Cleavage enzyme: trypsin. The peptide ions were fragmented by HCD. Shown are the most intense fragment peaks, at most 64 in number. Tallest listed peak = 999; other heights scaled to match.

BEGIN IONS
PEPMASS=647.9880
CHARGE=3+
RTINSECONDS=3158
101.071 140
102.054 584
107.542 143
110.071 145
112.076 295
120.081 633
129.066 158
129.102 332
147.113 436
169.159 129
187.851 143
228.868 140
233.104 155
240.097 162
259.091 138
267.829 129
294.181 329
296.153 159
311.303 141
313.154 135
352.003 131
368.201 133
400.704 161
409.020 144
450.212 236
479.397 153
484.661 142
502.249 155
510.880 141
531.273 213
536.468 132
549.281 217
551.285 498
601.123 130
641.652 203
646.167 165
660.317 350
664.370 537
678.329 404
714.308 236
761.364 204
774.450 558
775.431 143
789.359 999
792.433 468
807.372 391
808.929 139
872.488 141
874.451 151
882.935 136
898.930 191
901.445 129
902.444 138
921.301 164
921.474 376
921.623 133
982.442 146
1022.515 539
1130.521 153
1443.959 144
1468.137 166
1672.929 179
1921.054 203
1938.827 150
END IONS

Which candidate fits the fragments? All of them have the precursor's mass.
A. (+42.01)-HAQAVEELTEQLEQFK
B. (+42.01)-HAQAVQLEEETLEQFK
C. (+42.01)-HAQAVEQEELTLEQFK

Choice A, (+42.01)-HAQAVEELTEQLEQFK.

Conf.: 0.99
Peak identities:
789.359 b(7)-H2O
120.081 immonium F
102.054 immonium E
1022.515 y(8)
664.370 y(5)
551.285 y(4)
792.433 y(6)
147.113 y(1)
678.329 b(6)
807.372 b(7)
921.474 y(7)
660.317 b(6)-H2O
129.102 y(1)-H2O
294.181 y(2)
450.212 b(4)
549.281 b(5)
531.273 b(5)-H2O
502.249 b(9)-H2O 2+
233.104 b(2)-H2O
110.071 immonium H
101.071 immonium Q
902.444 b(8)-H2O
259.091 internal-EE